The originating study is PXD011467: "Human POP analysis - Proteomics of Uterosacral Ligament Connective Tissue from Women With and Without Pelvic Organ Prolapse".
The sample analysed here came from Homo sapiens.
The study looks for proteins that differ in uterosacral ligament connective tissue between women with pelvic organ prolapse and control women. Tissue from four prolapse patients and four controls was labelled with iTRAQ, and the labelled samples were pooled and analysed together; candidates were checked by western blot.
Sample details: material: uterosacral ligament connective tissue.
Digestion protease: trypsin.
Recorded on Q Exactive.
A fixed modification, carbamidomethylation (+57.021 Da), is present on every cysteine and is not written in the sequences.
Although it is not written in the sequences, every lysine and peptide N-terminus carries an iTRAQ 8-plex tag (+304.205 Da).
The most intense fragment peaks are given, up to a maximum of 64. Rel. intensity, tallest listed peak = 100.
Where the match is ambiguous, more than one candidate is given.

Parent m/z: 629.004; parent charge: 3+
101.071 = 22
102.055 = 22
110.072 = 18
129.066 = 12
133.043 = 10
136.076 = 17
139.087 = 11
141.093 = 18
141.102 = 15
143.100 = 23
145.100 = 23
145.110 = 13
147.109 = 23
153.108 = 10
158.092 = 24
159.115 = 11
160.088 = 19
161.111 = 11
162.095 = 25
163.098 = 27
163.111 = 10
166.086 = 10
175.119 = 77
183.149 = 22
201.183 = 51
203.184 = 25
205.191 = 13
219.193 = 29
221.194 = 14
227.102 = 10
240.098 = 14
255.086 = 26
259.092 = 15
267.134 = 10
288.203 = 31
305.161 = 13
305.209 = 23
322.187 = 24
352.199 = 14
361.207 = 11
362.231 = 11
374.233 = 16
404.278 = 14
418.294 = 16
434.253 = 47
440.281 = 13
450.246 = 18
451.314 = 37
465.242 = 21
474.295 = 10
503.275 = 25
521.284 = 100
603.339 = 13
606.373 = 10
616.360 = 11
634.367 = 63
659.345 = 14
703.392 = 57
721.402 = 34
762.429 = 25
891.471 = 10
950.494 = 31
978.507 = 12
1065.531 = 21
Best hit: ESISVSSEQLAQFR
Assignment confidence: confident, 99%
Also possible: none in contention
Elemental formula: C74[13C]7H133N22[15N]O28; Theoretical neutral mass: 1883.9896 Da; Share of listed intensity explained: 43%; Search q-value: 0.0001; Species: Homo sapiens; Observed mass: 1883.990 Da; Order taken from the database: Q9-A11
Peak labels:
101.071  Imm-Q
102.055  Imm-E
158.092  y1-17
175.119  y1
305.161  y2-17
322.187  y2
434.253  b1
450.246  y3
503.275  b2-18
521.284  b2
606.373  a3
616.360  b3-18
634.367  b3
703.392  b4-18
721.402  b4
762.429  y6
891.471  y7
978.507  y8
1065.531  y9